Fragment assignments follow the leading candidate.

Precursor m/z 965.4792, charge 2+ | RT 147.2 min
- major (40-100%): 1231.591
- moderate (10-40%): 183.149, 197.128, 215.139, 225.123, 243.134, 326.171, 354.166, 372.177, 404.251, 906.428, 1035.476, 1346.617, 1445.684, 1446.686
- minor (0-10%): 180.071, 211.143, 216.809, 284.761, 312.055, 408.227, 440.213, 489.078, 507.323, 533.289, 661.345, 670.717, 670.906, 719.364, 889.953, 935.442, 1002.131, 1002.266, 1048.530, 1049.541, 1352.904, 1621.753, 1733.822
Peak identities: 1231.591 y11, 1346.617 y12, 372.177 b3, 243.134 b2, 215.139 a2, 197.128 internal PV, 225.123 b2-H2O, 326.171 internal PVE, 354.166 b3-H2O, 906.428 y8, 1446.686 y13+i, 1035.476 y9, 1445.684 y13, 440.213 internal PVEN, 661.345 y6, 533.289 y4
Call: EIELVDPVENMGAQMVR, probable
Monoisotopic mass: 1928.9336 Da | Bonds covered: 9 of 16 | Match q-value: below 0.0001 | Source protein: Chaperonin GroEL (groEL, Q8KF02) | Protein positions: 59-75 | Species: Chlorobaculum tepidum | Order not shown by the fragments: E1-I2, P7-V8, N10-M11, G12-A13, Q14-R17

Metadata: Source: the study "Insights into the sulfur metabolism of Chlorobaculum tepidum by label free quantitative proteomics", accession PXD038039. The sample under study is from Chlorobaculum tepidum TLS. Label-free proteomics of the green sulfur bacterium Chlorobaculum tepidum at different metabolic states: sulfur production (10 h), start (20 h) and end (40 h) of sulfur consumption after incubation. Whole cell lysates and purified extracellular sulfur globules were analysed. Experimental condition: material: whole cell lysate; time: 20 hours post incubation. Protein digestion was performed with trypsin. The fragments were produced by HCD.